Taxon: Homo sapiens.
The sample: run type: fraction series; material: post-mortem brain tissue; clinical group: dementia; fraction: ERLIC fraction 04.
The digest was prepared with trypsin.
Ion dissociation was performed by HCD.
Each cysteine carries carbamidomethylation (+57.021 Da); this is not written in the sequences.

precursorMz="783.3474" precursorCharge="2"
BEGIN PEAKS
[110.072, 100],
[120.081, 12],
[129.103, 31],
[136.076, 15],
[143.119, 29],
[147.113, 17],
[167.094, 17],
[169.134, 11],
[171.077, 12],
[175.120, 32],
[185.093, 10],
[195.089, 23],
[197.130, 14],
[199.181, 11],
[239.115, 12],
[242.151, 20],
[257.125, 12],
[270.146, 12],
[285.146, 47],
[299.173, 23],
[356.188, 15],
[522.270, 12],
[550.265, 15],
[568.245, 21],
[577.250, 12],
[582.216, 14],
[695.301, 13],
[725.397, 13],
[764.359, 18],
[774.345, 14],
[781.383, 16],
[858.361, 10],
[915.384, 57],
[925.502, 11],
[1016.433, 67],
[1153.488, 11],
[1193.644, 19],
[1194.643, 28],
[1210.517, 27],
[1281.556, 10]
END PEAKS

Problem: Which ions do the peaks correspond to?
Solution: 110.072: immonium H, 1016.433: y8, 915.384: y7, 285.146: b2, 175.120: y1, 1210.517: y10, 195.089: int(GH), 568.245: y9-H2O^2, 242.151: int(LAG), 167.094: int(GH-CO), 136.076: immonium Y, 356.188: b3, 550.265: b5, 582.216: y4, 774.345: p-H2O^2, 695.301: y5, 577.250: y9^2, 239.115: int(HT), 522.270: a5, 1153.488: y9, 858.361: y6, 1281.556: y11

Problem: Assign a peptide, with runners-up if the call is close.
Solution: (+42.01)-ELAGHTGYLSCCR, confident, 99%

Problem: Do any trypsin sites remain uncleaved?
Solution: No site was missed.

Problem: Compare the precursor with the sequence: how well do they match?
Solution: We calculate m/z 783.3454, so the error is +2.6 ppm.